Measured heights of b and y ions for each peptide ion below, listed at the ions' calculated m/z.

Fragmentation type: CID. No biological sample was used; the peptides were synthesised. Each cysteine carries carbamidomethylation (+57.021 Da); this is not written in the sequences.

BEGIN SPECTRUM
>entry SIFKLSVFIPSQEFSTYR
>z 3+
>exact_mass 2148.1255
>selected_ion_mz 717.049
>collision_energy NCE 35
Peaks
201.123 1 [b2]
238.647 1 [b4²⁺]
295.189 1 [b5²⁺]
337.169 1 [y5²⁺]
338.182 5 [y2]
348.192 2 [b3]
388.239 1 [b7²⁺]
401.690 1 [y6²⁺]
439.230 7 [y3]
461.773 6 [b8²⁺]
465.719 2 [y7²⁺]
476.287 5 [b4]
509.235 2 [y8²⁺]
518.315 14 [b9²⁺]
526.262 14 [y4]
566.842 4 [b10²⁺]
589.371 4 [b5]
610.358 2 [b11²⁺]
614.304 25 [y10²⁺]
673.330 20 [y5]
674.387 13 [b12²⁺]
676.403 4 [b6]
687.838 6 [y11²⁺]
737.372 3 [y12²⁺]
738.909 6 [b13²⁺]
775.471 10 [b7]
780.888 1 [y13²⁺]
802.373 11 [y6]
812.443 12 [b14²⁺]
837.430 2 [y14²⁺]
855.959 3 [b15²⁺]
901.478 2 [y15²⁺]
906.483 6 [b16²⁺]
922.540 47 [b8]
930.432 7 [y7]
975.012 10 [y16²⁺]
988.014 6 [b17²⁺]
1017.464 8 [y8]
1031.554 1 [y17²⁺]
1035.624 100 [b9]
1114.516 64 [y9]
1132.677 1 [b10]
1219.708 1 [b11]
1227.600 1 [y10]
1347.767 1 [b12]
1374.669 1 [y11]
1473.737 1 [y12]
1623.878 1 [b14]
END SPECTRUM

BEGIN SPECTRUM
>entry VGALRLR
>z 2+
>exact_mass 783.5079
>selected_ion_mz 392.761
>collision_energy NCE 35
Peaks
157.097 46 [b2]
175.119 78 [y1]
228.134 23 [b3]
249.163 2 [b5²⁺]
279.198 14 [y4²⁺]
288.203 35 [y2]
314.716 44 [y5²⁺]
341.218 48 [b4]
343.227 100 [y6²⁺]
444.304 60 [y3]
497.319 73 [b5]
557.388 13 [y4]
610.404 66 [b6]
628.425 50 [y5]
685.447 22 [y6]
END SPECTRUM

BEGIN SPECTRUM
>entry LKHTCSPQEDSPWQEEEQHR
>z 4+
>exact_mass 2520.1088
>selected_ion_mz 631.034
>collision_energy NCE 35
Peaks
190.126 1 [b3²⁺]
242.186 9 [b2]
243.123 2 [b6³⁺]
275.474 2 [b7³⁺]
276.460 4 [y6³⁺]
285.143 4 [y4²⁺]
312.178 7 [y2]
318.160 2 [b8³⁺]
319.146 1 [y7³⁺]
320.665 3 [b5²⁺]
349.664 6 [y5²⁺]
361.175 5 [b9³⁺]
364.181 8 [b6²⁺]
379.245 4 [b3]
381.172 1 [y8³⁺]
399.517 4 [b10³⁺]
413.523 11 [y9³⁺]
414.186 10 [y6²⁺]
440.236 10 [y3]
460.879 4 [b12³⁺]
476.737 15 [b8²⁺]
478.215 7 [y7²⁺]
480.293 7 [b4]
522.905 9 [b13³⁺]
523.890 6 [y12³⁺]
541.258 23 [b9²⁺]
565.591 5 [b14³⁺]
566.577 8 [y13³⁺]
569.279 18 [y4]
571.255 5 [y8²⁺]
598.772 100 [b10²⁺]
598.927 100 [y14³⁺]
608.605 7 [b15³⁺]
619.781 28 [y9²⁺]
627.938 1 [y15³⁺]
640.324 5 [b5]
642.288 16 [b11²⁺]
651.620 3 [b16³⁺]
663.297 41 [y10²⁺]
681.282 11 [y16³⁺]
690.814 10 [b12²⁺]
694.634 3 [b17³⁺]
698.322 21 [y5]
714.964 8 [y17³⁺]
720.811 32 [y11²⁺]
727.356 20 [b6]
737.320 2 [b18³⁺]
760.651 46 [y18³⁺]
783.854 27 [b13²⁺]
785.332 73 [y12²⁺]
803.349 4 [y19³⁺]
824.408 5 [b7]
827.364 40 [y6]
849.361 10 [y13²⁺]
897.888 41 [y14²⁺]
912.404 8 [b15²⁺]
941.404 12 [y15²⁺]
952.467 2 [b8]
955.423 12 [y7]
976.926 2 [b16²⁺]
1041.447 2 [b17²⁺]
1081.510 1 [b9]
1141.502 1 [y8]
1196.536 1 [b10]
1238.555 1 [y9]
1283.568 1 [b11]
1325.587 1 [y10]
1440.614 1 [y11]
1569.656 1 [y12]
END SPECTRUM

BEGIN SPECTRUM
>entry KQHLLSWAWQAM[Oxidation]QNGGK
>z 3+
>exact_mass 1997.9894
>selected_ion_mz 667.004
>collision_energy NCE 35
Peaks
188.103 1 [y4²⁺]
204.134 1 [y2]
252.132 3 [y5²⁺]
254.156 6 [b4²⁺]
257.161 1 [b2]
261.156 8 [y3]
361.169 9 [y7²⁺]
375.199 12 [y4]
394.220 3 [b3]
425.198 9 [y8²⁺]
447.253 66 [b7²⁺]
482.772 51 [b8²⁺]
503.257 13 [y5]
507.304 12 [b4]
518.237 25 [y9²⁺]
553.756 30 [y10²⁺]
575.811 57 [b9²⁺]
620.388 14 [b5]
639.841 100 [b10²⁺]
646.796 42 [y11²⁺]
650.293 79 [y6]
675.359 11 [b11²⁺]
690.312 20 [y12²⁺]
707.420 8 [b6]
721.330 40 [y7]
746.854 16 [y13²⁺]
748.877 9 [b12²⁺]
812.906 18 [b13²⁺]
849.388 35 [y8]
869.928 28 [b14²⁺]
893.499 12 [b7]
926.949 8 [b16²⁺]
935.954 12 [y16²⁺]
964.536 21 [b8]
1035.468 18 [y9]
1106.505 28 [y10]
1150.616 7 [b9]
1292.584 1 [y11]
1379.616 1 [y12]
END SPECTRUM

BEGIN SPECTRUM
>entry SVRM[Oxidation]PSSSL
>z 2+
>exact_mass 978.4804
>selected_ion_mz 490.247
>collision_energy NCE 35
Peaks
187.108 12 [b2]
219.134 36 [y2]
294.152 1 [b5²⁺]
306.166 14 [y3]
337.668 10 [b6²⁺]
343.209 20 [b3]
381.184 7 [b7²⁺]
393.198 28 [y4]
397.197 1 [y7²⁺]
424.700 100 [b8²⁺]
446.731 3 [y8²⁺]
490.244 1 [b4]
490.251 1 [y5]
587.297 4 [b5]
637.286 10 [y6]
674.329 54 [b6]
761.361 65 [b7]
793.387 60 [y7]
848.393 20 [b8]
892.456 1 [y8]
END SPECTRUM

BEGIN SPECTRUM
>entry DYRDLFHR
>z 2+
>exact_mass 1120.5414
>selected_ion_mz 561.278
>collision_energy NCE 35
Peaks
175.119 2 [y1]
279.098 1 [b2]
312.178 1 [y2]
344.182 1 [y5²⁺]
405.693 1 [b6²⁺]
422.233 1 [y6²⁺]
435.199 2 [b3]
459.246 1 [y3]
474.222 2 [b7²⁺]
503.764 100 [y7²⁺]
550.226 5 [b4]
572.330 7 [y4]
663.310 1 [b5]
687.357 2 [y5]
810.378 1 [b6]
947.437 6 [b7]
END SPECTRUM

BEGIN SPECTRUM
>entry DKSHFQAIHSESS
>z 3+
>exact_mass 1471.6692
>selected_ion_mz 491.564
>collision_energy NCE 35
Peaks
166.084 1 [b3²⁺]
193.082 14 [y2]
234.614 1 [b4²⁺]
244.129 3 [b2]
273.611 1 [y5²⁺]
308.148 5 [b5²⁺]
322.124 2 [y3]
330.153 3 [y6²⁺]
331.161 2 [b3]
365.672 1 [y7²⁺]
372.177 8 [b6²⁺]
407.696 8 [b7²⁺]
409.157 7 [y4]
429.701 9 [y8²⁺]
464.238 9 [b8²⁺]
468.220 28 [b4]
503.235 7 [y9²⁺]
532.767 23 [b9²⁺]
546.215 7 [y5]
576.283 21 [b10²⁺]
615.281 35 [y11²⁺]
615.289 35 [b5]
640.805 100 [b11²⁺]
659.299 4 [y6]
679.328 3 [y12²⁺]
684.321 71 [b12²⁺]
730.337 13 [y7]
743.347 1 [b6]
814.384 2 [b7]
858.395 2 [y8]
927.468 3 [b8]
1005.464 1 [y9]
1064.527 1 [b9]
END SPECTRUM

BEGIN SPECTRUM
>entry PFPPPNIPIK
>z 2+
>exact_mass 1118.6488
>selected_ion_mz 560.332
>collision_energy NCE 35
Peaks
245.128 8 [b2]
260.197 1 [y2]
341.218 1 [y6²⁺]
342.181 1 [b3]
357.250 1 [y3]
389.745 1 [y7²⁺]
438.271 100 [y8²⁺]
470.334 1 [y4]
511.805 1 [y9²⁺]
536.287 1 [b5]
584.377 1 [y5]
650.330 1 [b6]
681.429 1 [y6]
763.414 1 [b7]
778.482 3 [y7]
860.466 1 [b8]
875.535 27 [y8]
973.551 1 [b9]
1022.603 1 [y9]
END SPECTRUM

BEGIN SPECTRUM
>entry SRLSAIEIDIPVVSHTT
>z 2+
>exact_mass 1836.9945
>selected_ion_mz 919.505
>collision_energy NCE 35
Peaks
357.224 1 [b3]
358.172 11 [y3]
427.243 17 [y8²⁺]
444.257 7 [b4]
445.204 20 [y4]
493.269 6 [b9²⁺]
515.294 9 [b5]
541.298 10 [y10²⁺]
544.273 19 [y5]
598.338 19 [b11²⁺]
628.378 14 [b6]
643.341 18 [y6]
662.361 9 [y12²⁺]
697.406 15 [b13²⁺]
740.394 81 [y7]
741.396 42 [y14²⁺]
757.420 21 [b7]
809.452 65 [b15²⁺]
853.478 86 [y8]
859.975 100 [b16²⁺]
870.504 34 [b8]
968.505 13 [y9]
985.531 81 [b9]
1081.589 12 [y10]
1098.615 81 [b10]
1195.668 2 [b11]
1210.631 6 [y11]
1294.737 34 [b12]
1323.715 9 [y12]
1393.805 49 [b13]
1394.753 33 [y13]
1480.837 24 [b14]
1481.785 17 [y14]
1594.869 5 [y15]
1617.896 1 [b15]
END SPECTRUM

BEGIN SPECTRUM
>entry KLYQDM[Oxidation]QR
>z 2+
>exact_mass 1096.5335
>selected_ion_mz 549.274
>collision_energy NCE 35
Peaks
175.119 8 [y1]
242.186 5 [b2]
267.158 5 [b4²⁺]
303.178 14 [y2]
347.153 4 [y5²⁺]
405.250 3 [b3]
428.685 10 [y6²⁺]
450.213 43 [y3]
462.218 19 [b7²⁺]
485.227 36 [y7²⁺]
533.308 100 [b4]
565.240 28 [y4]
648.335 39 [b5]
693.298 35 [y5]
795.371 1 [b6]
856.362 59 [y6]
923.429 10 [b7]
969.446 58 [y7]
END SPECTRUM